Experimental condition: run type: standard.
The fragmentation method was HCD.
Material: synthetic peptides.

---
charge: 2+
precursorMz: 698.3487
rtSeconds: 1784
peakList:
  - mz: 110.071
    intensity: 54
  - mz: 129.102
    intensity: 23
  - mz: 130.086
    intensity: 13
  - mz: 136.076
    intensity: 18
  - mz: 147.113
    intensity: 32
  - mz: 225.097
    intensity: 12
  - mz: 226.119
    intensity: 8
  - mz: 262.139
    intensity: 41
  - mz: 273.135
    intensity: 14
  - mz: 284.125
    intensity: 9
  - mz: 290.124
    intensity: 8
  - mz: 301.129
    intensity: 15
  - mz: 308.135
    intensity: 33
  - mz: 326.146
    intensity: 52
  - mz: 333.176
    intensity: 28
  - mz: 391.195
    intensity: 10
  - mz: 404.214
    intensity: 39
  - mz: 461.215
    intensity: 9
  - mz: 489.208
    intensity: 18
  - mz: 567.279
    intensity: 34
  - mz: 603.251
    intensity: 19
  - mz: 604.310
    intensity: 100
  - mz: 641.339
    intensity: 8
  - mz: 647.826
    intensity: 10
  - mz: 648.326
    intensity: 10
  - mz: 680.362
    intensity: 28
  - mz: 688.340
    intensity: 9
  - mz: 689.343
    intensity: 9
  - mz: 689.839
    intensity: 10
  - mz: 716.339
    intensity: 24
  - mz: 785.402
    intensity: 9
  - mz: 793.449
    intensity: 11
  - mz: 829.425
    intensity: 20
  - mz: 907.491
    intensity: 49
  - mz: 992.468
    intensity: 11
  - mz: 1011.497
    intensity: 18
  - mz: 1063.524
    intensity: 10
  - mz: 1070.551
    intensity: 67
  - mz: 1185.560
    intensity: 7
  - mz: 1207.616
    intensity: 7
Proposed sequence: TSHYNILYAADK
Confidence: almost certain
Modifications: none
Theoretical neutral mass: 1394.6830 Da
Share of listed intensity explained: 91%
Cleavages seen: 11 of 11
Neutral mass: 1394.683 Da
Stretches of unproven order: none
Labelled peaks: 110.07 is Imm-H | 129.10 is y1-H2O | 130.09 is y1-NH3 | 136.08 is Imm-Y | 147.11 is y1 | 225.10 is int. SH | 262.14 is y2 | 273.14 is int. HY-CO | 301.13 is int. HY | 308.14 is b3-H2O | 326.15 is b3 | 333.18 is y3 | 391.20 is int. YNI | 404.21 is y4 | 461.22 is a4 | 489.21 is b4 | 567.28 is y5 | 603.25 is b5 | 604.31 is y10++ | 647.83 is y11++ | 648.33 is y11++ isotope | 680.36 is y6 | 688.34 is a6 | 689.34 is parent-H2O++ | 689.84 is parent-NH3++ | 716.34 is b6 | 793.45 is y7 | 829.43 is b7 | 907.49 is y8 | 1063.52 is b9 | 1070.55 is y9 | 1207.62 is y10